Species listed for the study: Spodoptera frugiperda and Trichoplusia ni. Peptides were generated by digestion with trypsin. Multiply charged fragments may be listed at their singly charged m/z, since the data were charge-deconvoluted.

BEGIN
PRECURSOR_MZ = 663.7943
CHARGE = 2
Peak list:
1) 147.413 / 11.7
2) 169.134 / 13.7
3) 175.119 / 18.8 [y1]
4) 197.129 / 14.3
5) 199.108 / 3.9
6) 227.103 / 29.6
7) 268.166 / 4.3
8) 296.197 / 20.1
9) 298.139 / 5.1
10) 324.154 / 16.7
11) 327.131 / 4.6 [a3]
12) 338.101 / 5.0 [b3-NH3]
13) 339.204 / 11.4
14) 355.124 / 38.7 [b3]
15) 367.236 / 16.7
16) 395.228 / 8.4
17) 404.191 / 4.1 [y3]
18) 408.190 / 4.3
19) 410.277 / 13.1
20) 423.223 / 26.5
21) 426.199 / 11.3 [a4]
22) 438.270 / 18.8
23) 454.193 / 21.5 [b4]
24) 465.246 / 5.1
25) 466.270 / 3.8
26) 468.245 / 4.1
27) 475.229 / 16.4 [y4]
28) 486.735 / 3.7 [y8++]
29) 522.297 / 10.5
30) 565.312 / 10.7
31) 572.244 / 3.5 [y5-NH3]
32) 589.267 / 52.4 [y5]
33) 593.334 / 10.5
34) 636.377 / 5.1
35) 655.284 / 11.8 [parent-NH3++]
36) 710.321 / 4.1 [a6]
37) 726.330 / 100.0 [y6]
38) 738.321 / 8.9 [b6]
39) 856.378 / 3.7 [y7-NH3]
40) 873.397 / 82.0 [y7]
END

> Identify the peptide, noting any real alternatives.
[Gln->pyro-Glu]-QNEVFHNANDR [99%]

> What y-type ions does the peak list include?
y1, y3, y4, y5, y6, y7 and y8.

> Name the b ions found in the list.
b3, b4 and b6.